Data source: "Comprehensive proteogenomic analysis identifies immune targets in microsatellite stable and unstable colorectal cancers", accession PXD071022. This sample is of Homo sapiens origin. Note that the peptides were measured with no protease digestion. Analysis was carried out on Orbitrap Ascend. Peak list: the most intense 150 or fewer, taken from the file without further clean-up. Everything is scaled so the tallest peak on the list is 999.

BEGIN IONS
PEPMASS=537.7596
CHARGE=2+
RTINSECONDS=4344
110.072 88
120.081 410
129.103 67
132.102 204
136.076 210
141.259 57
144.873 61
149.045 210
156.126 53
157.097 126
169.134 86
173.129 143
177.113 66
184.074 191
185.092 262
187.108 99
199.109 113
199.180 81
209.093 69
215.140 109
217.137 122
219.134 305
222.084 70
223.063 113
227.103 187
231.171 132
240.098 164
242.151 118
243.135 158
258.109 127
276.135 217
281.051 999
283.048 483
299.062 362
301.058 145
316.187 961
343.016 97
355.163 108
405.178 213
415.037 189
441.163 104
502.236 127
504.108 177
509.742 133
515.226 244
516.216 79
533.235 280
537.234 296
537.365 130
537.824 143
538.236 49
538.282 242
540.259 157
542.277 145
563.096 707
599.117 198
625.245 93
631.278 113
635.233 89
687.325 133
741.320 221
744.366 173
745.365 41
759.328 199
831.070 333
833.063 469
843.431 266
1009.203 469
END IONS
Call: QEFQPEPSL
Confidence: 99%
Modified residues: none
Error: +1.6 ppm
Backbone bonds with an ion: 6 of 8
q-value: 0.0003
Source protein: Leucine-rich repeat and calponin homology domain-containing protein 1 (LRCH1, Q9Y2L9)
Protein's organism: Homo sapiens
Neutral mass: 1073.505 Da
Peak annotations:
m/z 120.081: imm. F
m/z 132.102: y1
m/z 219.134: y2
m/z 240.098: b2-18
m/z 258.109: b2
m/z 316.187: y3
m/z 355.163: QPE internal
m/z 405.178: b3
m/z 515.226: b4-18
m/z 516.216: b4-17
m/z 533.235: b4
m/z 542.277: y5
m/z 741.320: b6-18
m/z 759.328: b6